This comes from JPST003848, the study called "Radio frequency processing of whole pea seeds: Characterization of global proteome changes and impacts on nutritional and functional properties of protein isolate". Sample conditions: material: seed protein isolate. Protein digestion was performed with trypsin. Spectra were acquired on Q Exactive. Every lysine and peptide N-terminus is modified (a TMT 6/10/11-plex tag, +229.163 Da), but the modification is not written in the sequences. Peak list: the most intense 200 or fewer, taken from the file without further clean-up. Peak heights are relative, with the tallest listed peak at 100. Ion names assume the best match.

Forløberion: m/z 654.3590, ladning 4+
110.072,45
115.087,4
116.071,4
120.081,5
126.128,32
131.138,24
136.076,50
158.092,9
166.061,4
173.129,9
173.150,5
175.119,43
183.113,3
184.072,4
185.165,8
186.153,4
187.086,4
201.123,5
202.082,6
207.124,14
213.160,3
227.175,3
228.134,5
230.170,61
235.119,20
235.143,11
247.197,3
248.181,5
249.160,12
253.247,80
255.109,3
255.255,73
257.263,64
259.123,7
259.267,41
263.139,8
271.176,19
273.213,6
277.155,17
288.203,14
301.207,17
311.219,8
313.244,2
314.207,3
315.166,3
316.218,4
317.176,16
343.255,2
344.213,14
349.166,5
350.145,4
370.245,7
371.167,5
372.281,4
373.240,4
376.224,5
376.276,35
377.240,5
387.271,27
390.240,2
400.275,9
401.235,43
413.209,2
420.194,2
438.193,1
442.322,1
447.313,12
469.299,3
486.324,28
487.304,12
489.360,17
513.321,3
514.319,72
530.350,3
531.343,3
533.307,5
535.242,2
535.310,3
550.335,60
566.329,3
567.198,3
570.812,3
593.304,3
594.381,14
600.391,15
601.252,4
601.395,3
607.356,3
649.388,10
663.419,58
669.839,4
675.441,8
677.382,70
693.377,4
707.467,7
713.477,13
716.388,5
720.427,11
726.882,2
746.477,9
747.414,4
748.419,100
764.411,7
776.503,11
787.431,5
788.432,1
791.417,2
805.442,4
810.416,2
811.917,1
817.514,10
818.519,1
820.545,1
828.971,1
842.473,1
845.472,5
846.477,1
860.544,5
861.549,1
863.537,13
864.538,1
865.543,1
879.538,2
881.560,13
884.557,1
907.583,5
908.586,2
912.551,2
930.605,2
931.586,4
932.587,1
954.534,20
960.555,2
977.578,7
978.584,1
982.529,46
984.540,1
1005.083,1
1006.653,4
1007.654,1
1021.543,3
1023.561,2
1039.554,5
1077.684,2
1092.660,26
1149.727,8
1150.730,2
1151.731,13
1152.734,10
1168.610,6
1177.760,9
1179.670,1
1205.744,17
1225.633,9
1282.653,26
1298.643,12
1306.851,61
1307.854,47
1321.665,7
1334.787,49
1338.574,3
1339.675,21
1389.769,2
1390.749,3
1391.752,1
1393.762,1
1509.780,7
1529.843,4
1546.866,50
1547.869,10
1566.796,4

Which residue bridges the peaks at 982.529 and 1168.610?
A residue mass of 186.079, that of tryptophan (W), matches the observed gap of 186.081.

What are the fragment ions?
y5 = 607.36; b1 +N = 344.21; b2 +G = 401.24; b3 +I = 514.32; b4 +Y = 677.38; b5 +A = 748.42; b6 +P = 845.47; b7 +H = 982.53; b8 +W = 1168.61; b9 +N = 1282.65; b11 +IN = 1509.78; a1 = 316.22; a2 = 373.24; a3 = 486.32; a4 = 649.39; a5 = 720.43; a7 = 954.53; int SLL = 314.21; int NSL = 315.17; int LYV = 376.22; int LLY = 390.24; int PHWN = 535.24; imm(H) = 110.07; imm(Y) = 136.08; intact tag = 230.17; reporter = 126.13; reporter = 131.14; b6 isotope = 846.48

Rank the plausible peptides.
NGIYAPHWNINANSLLYVIRG - 0.99